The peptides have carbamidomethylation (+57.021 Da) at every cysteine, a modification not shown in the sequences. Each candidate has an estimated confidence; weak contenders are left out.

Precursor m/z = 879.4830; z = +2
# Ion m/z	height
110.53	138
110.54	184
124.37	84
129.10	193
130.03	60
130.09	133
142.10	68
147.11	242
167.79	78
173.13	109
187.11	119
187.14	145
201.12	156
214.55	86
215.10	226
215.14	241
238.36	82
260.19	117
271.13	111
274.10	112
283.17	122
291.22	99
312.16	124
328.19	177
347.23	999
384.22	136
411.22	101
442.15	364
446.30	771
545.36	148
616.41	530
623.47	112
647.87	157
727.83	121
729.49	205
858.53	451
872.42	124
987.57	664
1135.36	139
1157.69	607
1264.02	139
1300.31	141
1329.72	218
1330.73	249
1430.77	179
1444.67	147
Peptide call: VDLTGDGLQ[+0.9840]ELAVVSLK (confidence 99%)
Monoisotopic mass: 1756.9458 Da; Precursor error: +3.2 ppm; Intensity explained: 72%; Bond coverage: 13 of 16; Order taken from the database: V1-D2, G5-D6, G7-L8
What each peak is:
- y1 +K, 147.11
- y2 +L, 260.19
- y3 +S, 347.23
- y4 +V, 446.30
- y5 +V, 545.36
- y6 +A, 616.41
- y7 +L, 729.49
- y8 +E, 858.53
- y9 +Q[+0.9840], 987.57
- y11 +GL, 1157.69
- y13 +GD, 1329.72
- y14 +T, 1430.77
- b2 +VD, 215.10
- b3 +L, 328.19
- y1-H2O, 129.10
- y1-NH3, 130.09
- b4-H2O, 411.22
- a2, 187.11
- internal SL-CO, 173.13
- internal LT-CO, 187.14
- internal SL, 201.12
- internal LT, 215.14
- internal TGD, 274.10
- y13 isotope, 1330.73

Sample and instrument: Source species: Homo sapiens. Fragmentation = HCD.